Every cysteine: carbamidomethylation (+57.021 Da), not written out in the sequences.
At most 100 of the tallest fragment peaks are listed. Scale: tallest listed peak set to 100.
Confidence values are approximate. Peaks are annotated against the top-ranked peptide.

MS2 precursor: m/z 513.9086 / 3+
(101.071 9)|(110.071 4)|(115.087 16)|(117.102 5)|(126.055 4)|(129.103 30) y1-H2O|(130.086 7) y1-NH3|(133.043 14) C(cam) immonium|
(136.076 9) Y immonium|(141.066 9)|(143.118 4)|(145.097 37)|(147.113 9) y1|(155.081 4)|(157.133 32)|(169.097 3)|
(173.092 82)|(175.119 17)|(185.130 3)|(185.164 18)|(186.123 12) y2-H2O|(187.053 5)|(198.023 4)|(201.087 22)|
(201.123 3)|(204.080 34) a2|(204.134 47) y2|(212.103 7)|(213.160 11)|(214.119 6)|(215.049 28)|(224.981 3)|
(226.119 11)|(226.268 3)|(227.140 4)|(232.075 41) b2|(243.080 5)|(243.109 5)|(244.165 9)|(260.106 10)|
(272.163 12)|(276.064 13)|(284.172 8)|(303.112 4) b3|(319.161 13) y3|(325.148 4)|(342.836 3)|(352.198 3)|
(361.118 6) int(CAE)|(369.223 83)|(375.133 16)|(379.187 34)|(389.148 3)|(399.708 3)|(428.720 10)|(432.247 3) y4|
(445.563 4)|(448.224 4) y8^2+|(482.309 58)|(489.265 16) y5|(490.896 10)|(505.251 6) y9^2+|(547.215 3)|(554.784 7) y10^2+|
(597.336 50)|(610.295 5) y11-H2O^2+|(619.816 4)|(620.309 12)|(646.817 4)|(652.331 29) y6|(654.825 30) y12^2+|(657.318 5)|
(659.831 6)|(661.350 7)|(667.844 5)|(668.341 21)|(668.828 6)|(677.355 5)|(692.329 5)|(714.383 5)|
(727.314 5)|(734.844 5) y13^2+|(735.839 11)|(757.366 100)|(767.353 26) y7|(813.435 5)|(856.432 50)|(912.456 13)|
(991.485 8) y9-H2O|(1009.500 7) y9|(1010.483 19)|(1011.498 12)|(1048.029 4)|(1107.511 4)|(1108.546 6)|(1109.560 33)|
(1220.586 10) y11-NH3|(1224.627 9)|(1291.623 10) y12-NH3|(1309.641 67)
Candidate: ACAEVNKDYGLDGK
Confidence in the match: very high, 99%
Alternative assignments: none
PTMs: only the fixed ones | Monoisotopic mass: 1538.7035 Da | Precursor error: +0.3 ppm | Bonds covered: 13 of 13 | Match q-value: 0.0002 | Residues the ladder does not order: none
Probably co-isolated: TAVCDIPPR [z=2] - 173.092 -> b2, 175.119 -> y1, 369.223 -> y3, 482.309 -> y4, 547.215 -> b5, 597.336 -> y5, 757.366 -> y6, 856.432 -> y7

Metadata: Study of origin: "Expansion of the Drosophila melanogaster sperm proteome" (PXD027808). Species of origin: Drosophila melanogaster. Experimental condition: strain: w1118; material: sperm from seminal vesicles; time: 7 days old; medium: cornmeal medium. Cleavage enzyme: trypsin. Which instrument? Q Exactive.